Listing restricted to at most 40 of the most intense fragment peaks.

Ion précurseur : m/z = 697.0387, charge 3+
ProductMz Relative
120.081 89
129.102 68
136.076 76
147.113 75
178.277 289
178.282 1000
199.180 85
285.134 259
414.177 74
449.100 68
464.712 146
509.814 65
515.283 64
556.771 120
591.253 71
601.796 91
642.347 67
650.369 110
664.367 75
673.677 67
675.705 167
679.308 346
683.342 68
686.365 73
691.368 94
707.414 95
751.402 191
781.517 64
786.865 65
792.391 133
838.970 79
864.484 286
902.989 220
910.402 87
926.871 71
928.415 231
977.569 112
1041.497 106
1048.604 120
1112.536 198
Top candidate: FHETLNEGLAILSEM(ox)IKK
Match confidence: 0.99
PTMs: oxidation on M15
Precursor mass error: +0.8 ppm
Matched intensity: 47%
Protein's organism: Bacillus subtilis
Order taken from the database: F1-H2, T4-G8, E14-K17
Peak assignments: y1 147.113 | y5 664.367 | y6 751.402 | y7 864.484 | y8 977.569 | y9 1048.604 | y16++ 902.989 | b2 285.134 | b3 414.177 | b8 928.415 | b8++ 464.712 | b9 1041.497 | b10 1112.536 | b10++ 556.771 | y1-H2O 129.102 | b8-H2O 910.402 | precursor-CH4SO+++ 675.705 | precursor-NH3+++ 691.368 | immonium F 120.081

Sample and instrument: The biological material was derived from Bacillus subtilis subsp. subtilis str. 168. Recorded for this sample: strain: 168; material: cells, soluble proteome; treatment: in-cell crosslinking with DSSO; extract: crosslinked peptides enriched by cation exchange and size exclusion chromatography. Proteolytic enzyme: trypsin. Recorded on Orbitrap Fusion Lumos.